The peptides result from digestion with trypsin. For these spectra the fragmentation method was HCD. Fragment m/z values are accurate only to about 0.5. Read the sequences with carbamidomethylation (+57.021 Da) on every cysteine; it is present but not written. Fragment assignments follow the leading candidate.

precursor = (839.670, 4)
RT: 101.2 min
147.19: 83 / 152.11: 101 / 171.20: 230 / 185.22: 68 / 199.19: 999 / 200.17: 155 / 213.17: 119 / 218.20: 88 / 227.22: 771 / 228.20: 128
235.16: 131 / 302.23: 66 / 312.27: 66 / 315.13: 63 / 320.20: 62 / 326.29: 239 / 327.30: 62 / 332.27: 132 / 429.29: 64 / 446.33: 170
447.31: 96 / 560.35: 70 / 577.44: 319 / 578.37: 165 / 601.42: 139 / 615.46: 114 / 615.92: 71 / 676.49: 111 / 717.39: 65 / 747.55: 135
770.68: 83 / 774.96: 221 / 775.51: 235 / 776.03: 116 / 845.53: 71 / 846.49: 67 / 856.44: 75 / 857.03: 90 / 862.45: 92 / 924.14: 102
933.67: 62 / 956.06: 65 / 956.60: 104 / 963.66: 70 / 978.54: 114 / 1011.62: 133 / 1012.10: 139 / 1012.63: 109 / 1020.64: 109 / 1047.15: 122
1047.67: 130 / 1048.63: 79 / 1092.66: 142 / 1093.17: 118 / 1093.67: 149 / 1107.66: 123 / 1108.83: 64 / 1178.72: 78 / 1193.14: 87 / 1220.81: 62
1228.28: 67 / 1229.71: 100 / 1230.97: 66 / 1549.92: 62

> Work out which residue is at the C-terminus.
K, that is, lysine.

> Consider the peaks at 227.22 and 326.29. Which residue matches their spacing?
Peak-to-peak difference 99.07; matches valine (V), residue mass 99.07.

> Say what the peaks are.
y1 +K at 147.19, y2 +A at 218.20, y3 +N at 332.27, y4 +N at 446.33, y5 +M at 577.44, y6 +V at 676.49, y7 +A at 747.55, y8 +D at 862.45, y9 +A at 933.67, y10 +S at 1020.64, y11 +S at 1107.66, y12 +L at 1220.81, y15++ +FGD at 770.68, b2 +LL at 227.22, b3 +V at 326.29, b27+++ at 1047.15, y4-NH3 at 429.29, y5-NH3 at 560.35, y8-NH3 at 845.53, a2 at 199.19, y11 isotope at 1108.83

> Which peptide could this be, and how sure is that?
{"LLVVYPWTQRFFEHFGDLSSADAVMNNAK": "99%"}

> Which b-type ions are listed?
b2, b3 and b27.

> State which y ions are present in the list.
y1, y2, y3, y4, y5, y6, y7, y8, y9, y10, y11, y12 and y15.